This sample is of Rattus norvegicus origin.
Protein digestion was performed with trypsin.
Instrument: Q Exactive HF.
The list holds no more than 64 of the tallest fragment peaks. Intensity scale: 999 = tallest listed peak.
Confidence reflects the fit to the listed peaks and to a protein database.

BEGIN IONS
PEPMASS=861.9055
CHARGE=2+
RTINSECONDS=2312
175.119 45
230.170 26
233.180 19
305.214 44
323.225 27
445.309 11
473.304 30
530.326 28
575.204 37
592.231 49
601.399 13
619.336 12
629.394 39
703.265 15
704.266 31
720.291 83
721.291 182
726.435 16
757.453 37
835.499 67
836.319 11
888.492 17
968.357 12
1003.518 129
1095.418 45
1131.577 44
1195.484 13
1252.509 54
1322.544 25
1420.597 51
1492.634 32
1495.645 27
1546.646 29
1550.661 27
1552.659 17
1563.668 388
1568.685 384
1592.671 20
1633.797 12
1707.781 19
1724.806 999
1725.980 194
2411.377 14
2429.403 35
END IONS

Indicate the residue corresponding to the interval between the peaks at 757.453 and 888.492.
The residue matching the gap of 131.039 is methionine (M), residue mass 131.040.

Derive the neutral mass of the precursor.
1721.796 Da, from (m/z − 1.00728) × 2.

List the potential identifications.
[+304.2071]-PAGVQMDQPC[+57.0215]C[+57.0215]R (confidence 0.99)

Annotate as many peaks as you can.
175.119 [y1], 305.214 [whole tag], 445.309 [a2], 473.304 [b2], 530.326 [b3], 575.204 [y4-NH3], 592.231 [y4], 601.399 [a4], 629.394 [b4], 703.265 [y5-NH3], 720.291 [y5], 757.453 [b5], 888.492 [b6], 1003.518 [b7], 1131.577 [b8]

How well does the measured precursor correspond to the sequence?
Using the theoretical m/z of 861.9059, one obtains an error of -0.4 ppm.

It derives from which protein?
Endophilin-A1 (Sh3gl2, O35179), residues 285 to 296.